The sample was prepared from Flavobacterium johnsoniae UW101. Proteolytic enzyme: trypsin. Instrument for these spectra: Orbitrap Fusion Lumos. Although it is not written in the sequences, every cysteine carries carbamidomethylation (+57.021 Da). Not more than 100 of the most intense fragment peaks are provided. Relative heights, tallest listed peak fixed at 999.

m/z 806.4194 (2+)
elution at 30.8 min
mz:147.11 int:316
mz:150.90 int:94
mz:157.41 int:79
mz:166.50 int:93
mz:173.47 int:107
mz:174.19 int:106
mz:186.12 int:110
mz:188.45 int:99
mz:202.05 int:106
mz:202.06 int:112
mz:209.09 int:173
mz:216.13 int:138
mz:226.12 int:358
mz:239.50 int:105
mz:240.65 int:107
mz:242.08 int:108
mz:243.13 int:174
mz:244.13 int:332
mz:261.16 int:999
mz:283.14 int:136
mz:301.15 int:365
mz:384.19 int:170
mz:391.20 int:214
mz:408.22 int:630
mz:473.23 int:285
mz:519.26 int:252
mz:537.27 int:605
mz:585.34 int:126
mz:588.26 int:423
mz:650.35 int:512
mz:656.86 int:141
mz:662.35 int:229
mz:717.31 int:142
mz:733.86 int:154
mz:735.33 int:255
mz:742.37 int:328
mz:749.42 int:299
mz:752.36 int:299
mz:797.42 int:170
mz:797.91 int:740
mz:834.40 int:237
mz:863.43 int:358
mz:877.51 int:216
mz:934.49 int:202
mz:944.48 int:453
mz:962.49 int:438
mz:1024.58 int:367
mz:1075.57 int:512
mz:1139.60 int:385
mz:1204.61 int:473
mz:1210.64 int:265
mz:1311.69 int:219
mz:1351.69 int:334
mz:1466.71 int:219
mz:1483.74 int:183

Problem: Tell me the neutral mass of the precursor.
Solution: From (m/z − 1.00728) × 2 we get 1610.824 Da.

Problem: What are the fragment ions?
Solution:
- y1, 147.11
- y2, 261.16
- y3, 408.22
- y4, 537.27
- y5, 650.35
- y6, 749.42
- y7, 877.51
- y8, 1024.58
- y9, 1139.60
- y10, 1210.64
- y11, 1311.69
- y13, 1483.74
- y13++, 742.37
- b2, 186.12
- b3, 301.15
- b5, 473.23
- b6, 588.26
- b7, 735.33
- b8, 863.43
- b9, 962.49
- b10, 1075.57
- b11, 1204.61
- b12, 1351.69
- y2-NH3, 244.13
- y3-NH3, 391.20
- y4-H2O, 519.26
- y13-NH3, 1466.71
- y13-NH3++, 733.86
- b3-H2O, 283.14
- b4-H2O, 384.19
- b9-H2O, 944.48
- a9, 934.49
- precursor-H2O++, 797.42
- precursor-NH3++, 797.91
- internal IE, 243.13

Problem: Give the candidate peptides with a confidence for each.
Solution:
#1 KGDTADFKVIEFNK, probability 0.99

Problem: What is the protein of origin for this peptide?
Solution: 30S ribosomal protein S1 (rpsA, A5FG81), residues 518 to 531.

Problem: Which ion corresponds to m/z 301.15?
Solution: That's b3 at m/z 301.15, in other words the first 3 residues (KGD), charge 1+.